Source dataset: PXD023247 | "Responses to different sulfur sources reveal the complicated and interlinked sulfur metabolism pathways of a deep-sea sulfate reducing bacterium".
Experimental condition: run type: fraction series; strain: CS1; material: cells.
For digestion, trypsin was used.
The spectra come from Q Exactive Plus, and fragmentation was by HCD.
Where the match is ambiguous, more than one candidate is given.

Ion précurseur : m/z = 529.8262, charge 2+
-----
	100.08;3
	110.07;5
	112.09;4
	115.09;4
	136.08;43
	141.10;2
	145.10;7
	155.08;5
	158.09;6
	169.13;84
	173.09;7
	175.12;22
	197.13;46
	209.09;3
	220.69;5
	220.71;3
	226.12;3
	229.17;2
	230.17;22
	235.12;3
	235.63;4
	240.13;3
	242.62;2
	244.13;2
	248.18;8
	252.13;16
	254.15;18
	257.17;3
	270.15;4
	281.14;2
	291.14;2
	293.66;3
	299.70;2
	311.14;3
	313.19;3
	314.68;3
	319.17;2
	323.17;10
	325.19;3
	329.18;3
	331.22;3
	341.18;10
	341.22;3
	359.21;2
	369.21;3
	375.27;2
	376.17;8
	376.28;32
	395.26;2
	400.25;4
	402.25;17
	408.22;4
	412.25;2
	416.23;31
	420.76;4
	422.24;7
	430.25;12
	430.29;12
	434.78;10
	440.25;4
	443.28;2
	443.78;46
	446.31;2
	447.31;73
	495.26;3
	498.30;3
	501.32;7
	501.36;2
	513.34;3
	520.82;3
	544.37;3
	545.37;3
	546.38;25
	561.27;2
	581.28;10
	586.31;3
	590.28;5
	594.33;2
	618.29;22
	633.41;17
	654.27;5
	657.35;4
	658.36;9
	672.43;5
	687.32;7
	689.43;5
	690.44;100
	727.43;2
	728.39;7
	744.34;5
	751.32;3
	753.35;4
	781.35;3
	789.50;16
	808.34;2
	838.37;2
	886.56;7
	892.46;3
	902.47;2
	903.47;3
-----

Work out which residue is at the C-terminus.
Lysine (K).

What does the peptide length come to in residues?
Number of residues: 9.

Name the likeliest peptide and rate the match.
#1 ATPVGSVAK(tmt) (secure)

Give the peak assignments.
y1: 376.28
y2: 447.31
y3: 546.38
y4: 633.41
y5: 690.44
y6: 789.50
y6²⁺: 395.26
y7: 886.56
y7²⁺: 443.78
b2: 173.09
b3: 270.15
b4: 369.21
y2-NH3: 430.29
y5-H2O: 672.43
y7-H2O²⁺: 434.78
b2-H2O: 155.08
b3-H2O: 252.13
b5-H2O: 408.22
b6-H2O: 495.26
b7-H2O: 594.33
a2: 145.10
a4: 341.22
precursor-H2O²⁺: 520.82
int. PV-CO: 169.13
int. PV: 197.13
int. VGS-H2O: 226.12
int. VGS: 244.13
int. PVG: 254.15
int. PVGS: 341.18
int. PVGSV: 440.25
tag ion: 230.17

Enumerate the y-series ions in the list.
y1, y2, y3, y4, y5, y6 and y7.

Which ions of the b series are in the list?
b2, b3 and b4.

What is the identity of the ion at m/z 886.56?
m/z 886.56 = y7; the last 7 residues (PVGSVAK), charge 1+.